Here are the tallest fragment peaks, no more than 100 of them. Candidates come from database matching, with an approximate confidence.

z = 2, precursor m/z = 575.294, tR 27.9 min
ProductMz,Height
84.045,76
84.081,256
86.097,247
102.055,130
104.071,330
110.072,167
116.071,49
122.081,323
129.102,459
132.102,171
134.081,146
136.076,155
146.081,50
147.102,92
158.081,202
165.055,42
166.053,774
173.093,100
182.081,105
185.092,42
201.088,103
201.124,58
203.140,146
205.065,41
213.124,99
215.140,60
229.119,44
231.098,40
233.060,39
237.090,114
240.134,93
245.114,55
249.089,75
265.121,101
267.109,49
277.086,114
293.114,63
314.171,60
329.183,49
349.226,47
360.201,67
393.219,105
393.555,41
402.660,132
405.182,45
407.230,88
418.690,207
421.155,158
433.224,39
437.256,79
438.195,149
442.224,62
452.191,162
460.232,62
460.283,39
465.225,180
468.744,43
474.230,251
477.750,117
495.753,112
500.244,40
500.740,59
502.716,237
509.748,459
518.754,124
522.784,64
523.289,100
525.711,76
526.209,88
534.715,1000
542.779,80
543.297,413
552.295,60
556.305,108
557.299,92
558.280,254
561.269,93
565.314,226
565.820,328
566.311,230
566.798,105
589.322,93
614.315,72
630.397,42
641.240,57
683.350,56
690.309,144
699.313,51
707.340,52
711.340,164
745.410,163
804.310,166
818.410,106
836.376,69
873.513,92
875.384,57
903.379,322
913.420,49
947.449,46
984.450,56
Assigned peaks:
  132.102 y(1)
  203.140 y(2)
  589.322 y(5)
  745.410 y(7)
  873.513 y(8)
  437.256 y(8)++
  277.086 b(2)
  405.182 b(3)
  561.269 b(5)
  690.309 b(6)
  818.410 b(7)
  947.449 b(8)
  474.230 b(8)++
  509.748 b(9)++
  314.171 y(3)-H2O
  465.225 b(8)-H2O++
  500.740 b(9)-H2O++
  249.089 a(2)
  543.297 prec-CH4SO++
  84.045 immonium E-H2O
  84.081 immonium K-NH3
  86.097 immonium L/I
  102.055 immonium E
Possible identities:
#1 M[+15.9949]EKGVEKEAL, high
Matched intensity: 26%; Organism: Homo sapiens; Residues the ladder does not order: M1-E2, G4-V5

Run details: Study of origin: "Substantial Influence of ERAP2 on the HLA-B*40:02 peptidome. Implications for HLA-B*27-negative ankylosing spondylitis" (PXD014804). The sample originates from Homo sapiens. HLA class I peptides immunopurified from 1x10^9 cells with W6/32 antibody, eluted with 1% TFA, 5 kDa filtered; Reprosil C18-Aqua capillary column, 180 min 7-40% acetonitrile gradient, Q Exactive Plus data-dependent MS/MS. The samples were not digested with a protease. The spectra were recorded with HCD fragmentation.